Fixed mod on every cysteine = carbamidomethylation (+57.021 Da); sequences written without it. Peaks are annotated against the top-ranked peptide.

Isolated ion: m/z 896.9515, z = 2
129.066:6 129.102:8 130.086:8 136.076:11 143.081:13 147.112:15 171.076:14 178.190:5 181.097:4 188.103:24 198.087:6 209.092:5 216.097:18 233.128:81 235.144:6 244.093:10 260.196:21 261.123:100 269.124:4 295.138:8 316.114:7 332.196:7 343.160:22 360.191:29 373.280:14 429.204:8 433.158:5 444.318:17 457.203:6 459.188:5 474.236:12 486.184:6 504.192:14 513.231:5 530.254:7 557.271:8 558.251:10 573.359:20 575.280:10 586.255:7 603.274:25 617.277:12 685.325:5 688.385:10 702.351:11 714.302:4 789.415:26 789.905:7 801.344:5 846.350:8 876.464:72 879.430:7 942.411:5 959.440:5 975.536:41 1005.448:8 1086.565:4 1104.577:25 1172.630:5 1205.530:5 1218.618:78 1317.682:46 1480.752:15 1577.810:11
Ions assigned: y1 147.112; y2 260.196; y3 373.280; y4 444.318; y5 573.359; y6 688.385; y8 876.464; y9 975.536; y10 1104.577; y11 1218.618; y12 1317.682; y13 1480.752; y14 1577.810; b2 216.097; b5 575.280; y1-H2O 129.102; y1-NH3 130.086; y10-H2O 1086.565; b2-H2O 198.087; b3-H2O 295.138; b4-NH3 459.188; b5-H2O 557.271; b5-NH3 558.251; b7-NH3 801.344; a2 188.103; int PY-CO 233.128; int NE 244.093; int PY 261.123; int DEA 316.114; int VNE 343.160; int PYV 360.191; int STDE 433.158; int PYVN 474.236; int PYVNE 603.274; immonium Y 136.076
Possible peptides:
  NTPYVNEVSTDEALLK (firm)
Mods: none | Calculated mass: 1791.8891 Da | Precursor error: -0.3 ppm | Explained intensity: 78% | Order taken from the database: N1-T2, S9-T10

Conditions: The protein sample was treated with trypsin for digestion. The spectra were recorded on Orbitrap Fusion Lumos.